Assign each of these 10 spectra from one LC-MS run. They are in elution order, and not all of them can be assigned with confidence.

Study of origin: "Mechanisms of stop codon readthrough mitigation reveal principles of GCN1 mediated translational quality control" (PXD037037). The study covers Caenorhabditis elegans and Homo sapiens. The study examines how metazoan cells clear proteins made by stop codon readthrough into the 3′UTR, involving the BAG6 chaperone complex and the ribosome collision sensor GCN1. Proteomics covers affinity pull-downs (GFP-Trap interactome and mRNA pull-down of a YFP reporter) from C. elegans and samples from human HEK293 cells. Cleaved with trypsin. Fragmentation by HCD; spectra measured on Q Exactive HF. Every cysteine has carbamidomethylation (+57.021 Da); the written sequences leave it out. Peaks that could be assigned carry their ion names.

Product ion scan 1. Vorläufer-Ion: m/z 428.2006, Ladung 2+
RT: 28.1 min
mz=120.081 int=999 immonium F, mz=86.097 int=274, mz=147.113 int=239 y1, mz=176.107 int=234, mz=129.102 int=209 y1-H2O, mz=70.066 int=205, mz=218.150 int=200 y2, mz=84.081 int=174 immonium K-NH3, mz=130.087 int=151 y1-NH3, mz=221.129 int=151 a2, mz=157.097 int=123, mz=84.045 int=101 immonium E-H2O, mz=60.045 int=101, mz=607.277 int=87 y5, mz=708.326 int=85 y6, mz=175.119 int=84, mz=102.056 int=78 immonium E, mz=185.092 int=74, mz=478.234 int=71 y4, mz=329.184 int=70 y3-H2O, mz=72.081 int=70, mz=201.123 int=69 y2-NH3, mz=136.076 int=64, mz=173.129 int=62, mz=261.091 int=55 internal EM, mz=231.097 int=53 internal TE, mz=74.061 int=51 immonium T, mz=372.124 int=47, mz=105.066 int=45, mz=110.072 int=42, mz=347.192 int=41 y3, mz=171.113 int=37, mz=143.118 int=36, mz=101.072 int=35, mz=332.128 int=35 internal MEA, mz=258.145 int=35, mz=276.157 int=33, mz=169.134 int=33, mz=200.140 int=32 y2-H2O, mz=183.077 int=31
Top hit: FTEMEAK - 99%
Measured neutral mass: 854.387 Da

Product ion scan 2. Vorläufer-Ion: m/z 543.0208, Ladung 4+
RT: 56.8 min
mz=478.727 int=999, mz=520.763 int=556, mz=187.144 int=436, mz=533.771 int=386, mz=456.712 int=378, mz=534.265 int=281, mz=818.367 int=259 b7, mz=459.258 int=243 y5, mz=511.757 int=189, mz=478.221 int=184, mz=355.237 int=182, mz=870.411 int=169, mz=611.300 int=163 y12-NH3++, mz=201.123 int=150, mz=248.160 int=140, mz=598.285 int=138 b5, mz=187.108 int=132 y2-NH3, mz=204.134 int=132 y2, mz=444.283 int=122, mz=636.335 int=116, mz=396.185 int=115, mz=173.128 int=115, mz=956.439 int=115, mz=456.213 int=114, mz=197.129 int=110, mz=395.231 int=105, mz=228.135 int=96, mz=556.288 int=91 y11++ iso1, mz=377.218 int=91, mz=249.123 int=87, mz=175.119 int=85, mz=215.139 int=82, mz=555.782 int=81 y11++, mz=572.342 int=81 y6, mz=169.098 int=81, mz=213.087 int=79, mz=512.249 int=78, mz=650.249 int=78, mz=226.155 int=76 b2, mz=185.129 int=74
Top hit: KPNEEYGLQGTNHELPGTGK - 90%
Measured neutral mass: 2168.054 Da

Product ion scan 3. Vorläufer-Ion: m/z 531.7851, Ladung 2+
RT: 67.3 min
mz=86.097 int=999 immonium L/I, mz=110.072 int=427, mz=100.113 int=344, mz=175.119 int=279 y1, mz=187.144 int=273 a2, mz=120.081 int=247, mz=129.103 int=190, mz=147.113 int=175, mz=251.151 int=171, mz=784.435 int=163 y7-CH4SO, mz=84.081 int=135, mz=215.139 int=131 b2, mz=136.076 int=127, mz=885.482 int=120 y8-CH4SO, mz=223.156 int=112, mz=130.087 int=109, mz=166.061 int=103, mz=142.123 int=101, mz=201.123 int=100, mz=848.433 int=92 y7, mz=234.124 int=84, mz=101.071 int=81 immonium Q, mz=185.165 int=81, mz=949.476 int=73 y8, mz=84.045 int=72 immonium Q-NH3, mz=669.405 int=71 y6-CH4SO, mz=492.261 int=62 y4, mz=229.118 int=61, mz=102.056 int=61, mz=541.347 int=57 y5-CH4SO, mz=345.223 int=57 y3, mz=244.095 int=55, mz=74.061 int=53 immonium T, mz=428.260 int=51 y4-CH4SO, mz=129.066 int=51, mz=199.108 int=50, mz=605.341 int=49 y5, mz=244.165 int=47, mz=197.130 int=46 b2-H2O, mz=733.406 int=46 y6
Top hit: ITDQLM[Oxidation]GLR - 99%
Measured neutral mass: 1061.556 Da

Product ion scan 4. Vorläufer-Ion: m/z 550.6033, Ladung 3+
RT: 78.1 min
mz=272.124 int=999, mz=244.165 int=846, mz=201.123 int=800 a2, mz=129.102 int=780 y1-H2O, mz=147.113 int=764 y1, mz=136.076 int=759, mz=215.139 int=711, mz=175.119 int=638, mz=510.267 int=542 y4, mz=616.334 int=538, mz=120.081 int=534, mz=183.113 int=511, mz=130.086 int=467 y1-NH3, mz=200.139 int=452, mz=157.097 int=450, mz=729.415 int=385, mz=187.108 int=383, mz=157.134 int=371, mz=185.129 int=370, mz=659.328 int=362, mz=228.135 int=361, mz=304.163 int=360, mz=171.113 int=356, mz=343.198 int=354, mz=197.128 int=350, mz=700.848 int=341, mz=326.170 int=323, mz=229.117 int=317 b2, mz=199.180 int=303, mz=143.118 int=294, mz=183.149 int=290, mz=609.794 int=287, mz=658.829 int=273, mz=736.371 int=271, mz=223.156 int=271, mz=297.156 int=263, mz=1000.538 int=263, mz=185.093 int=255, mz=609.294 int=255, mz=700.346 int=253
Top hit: EVLNSPAQWDPEHK - 60%; alternatively anything else - 40%
Measured neutral mass: 1648.788 Da

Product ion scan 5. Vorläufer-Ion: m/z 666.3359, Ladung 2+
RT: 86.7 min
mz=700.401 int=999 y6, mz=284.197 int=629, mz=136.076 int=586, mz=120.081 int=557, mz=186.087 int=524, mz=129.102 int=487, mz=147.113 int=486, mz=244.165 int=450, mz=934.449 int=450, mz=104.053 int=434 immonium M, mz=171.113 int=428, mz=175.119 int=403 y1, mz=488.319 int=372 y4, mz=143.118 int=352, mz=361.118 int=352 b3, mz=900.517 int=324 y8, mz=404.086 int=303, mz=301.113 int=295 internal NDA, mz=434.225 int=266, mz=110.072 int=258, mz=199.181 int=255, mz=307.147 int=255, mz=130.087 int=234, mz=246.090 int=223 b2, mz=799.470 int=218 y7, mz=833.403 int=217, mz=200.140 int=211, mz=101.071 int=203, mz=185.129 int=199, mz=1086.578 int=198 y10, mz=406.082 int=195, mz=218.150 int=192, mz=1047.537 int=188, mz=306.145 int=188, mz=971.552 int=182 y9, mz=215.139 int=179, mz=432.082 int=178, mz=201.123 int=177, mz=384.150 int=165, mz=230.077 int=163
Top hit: MNDATVPDVITR - 99%
Measured neutral mass: 1330.657 Da

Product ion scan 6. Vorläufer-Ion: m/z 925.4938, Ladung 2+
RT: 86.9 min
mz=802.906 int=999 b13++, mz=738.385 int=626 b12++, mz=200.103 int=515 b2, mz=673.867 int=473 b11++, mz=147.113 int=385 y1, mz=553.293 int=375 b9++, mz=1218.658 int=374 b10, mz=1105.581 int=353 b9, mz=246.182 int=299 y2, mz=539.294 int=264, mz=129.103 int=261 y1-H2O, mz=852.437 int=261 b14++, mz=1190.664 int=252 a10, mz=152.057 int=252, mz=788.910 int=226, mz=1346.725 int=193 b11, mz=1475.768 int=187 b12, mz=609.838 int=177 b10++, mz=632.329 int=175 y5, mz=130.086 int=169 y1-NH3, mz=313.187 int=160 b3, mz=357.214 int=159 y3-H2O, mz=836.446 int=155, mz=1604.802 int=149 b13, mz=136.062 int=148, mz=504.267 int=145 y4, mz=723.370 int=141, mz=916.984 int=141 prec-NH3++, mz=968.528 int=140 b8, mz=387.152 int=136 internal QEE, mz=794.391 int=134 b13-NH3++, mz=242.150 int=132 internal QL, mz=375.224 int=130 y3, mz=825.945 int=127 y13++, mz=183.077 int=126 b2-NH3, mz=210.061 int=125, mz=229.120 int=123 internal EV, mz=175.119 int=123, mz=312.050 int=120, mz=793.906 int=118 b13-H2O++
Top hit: AQLQELREHIQEEVK - 99%
Measured neutral mass: 1848.973 Da

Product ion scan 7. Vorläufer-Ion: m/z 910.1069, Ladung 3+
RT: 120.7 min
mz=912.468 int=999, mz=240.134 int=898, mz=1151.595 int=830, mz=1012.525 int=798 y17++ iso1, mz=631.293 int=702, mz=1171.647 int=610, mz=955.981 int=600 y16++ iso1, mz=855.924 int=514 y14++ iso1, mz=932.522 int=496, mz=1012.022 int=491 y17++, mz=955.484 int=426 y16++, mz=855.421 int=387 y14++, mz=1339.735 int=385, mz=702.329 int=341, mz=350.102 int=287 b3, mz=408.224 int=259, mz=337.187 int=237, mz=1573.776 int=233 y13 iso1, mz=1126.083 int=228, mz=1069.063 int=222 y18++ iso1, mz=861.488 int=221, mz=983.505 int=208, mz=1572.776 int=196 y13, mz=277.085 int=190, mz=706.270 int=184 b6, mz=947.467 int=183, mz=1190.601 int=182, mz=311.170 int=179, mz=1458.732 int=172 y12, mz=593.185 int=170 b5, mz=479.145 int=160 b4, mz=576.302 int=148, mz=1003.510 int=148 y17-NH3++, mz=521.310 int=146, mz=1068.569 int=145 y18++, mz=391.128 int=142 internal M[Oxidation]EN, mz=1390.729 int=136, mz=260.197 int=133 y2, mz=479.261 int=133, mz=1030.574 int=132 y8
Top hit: SDM[Oxidation]ENIISIHNANNEEAWREVLK - 90%
Measured neutral mass: 2727.299 Da

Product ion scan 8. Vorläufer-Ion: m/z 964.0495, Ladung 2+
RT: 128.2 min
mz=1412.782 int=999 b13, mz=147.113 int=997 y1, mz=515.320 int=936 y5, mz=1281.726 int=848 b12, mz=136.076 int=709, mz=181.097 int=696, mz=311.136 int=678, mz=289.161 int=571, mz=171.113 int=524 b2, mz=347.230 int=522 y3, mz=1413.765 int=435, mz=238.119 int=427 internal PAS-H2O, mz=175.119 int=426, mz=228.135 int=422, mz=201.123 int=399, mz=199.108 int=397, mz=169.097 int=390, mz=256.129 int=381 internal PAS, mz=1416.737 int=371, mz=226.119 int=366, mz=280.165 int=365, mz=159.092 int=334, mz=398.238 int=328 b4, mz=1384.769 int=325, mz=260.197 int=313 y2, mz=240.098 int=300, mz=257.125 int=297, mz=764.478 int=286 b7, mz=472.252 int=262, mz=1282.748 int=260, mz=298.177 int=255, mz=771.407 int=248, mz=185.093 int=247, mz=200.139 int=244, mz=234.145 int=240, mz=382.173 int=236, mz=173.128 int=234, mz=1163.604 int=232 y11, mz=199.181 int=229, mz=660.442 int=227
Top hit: VALNLPRPPPPEMPASLK - 90%
Measured neutral mass: 1926.084 Da

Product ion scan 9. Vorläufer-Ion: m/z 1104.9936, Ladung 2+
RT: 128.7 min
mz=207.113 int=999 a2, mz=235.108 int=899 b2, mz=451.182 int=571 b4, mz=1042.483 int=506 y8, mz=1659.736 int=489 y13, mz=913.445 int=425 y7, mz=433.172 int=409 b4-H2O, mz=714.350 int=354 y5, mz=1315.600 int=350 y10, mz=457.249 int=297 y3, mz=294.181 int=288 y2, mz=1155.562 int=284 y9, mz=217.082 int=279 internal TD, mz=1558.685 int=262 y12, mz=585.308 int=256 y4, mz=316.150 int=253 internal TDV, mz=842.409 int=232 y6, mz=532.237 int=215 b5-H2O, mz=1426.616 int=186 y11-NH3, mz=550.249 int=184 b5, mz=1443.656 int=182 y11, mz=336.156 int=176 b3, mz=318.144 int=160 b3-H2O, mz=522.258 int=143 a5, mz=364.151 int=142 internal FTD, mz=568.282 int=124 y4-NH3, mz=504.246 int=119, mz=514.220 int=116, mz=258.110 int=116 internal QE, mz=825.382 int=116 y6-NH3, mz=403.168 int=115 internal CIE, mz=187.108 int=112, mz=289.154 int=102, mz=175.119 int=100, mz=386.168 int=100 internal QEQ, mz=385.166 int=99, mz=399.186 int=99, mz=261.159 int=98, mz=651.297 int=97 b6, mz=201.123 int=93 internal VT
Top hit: SFTDVTDQCIEAQEQYFK - 99%
Measured neutral mass: 2207.973 Da

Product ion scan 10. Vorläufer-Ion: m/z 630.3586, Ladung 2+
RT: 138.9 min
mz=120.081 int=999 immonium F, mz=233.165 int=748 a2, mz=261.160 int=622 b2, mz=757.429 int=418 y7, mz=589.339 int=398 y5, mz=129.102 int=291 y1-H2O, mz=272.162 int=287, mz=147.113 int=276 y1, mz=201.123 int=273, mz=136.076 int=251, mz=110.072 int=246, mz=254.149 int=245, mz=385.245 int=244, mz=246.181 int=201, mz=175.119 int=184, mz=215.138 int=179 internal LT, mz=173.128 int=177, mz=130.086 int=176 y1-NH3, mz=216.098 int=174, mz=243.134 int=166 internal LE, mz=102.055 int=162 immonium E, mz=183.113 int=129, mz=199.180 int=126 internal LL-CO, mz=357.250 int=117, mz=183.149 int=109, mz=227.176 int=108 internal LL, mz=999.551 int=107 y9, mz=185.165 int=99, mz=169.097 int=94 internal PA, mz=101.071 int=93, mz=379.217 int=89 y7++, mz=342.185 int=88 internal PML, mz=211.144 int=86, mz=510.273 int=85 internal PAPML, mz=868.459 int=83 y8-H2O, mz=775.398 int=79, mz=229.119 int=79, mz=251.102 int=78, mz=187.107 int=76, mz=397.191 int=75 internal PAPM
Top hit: FLLEPAPMLTK - 90%
Measured neutral mass: 1258.703 Da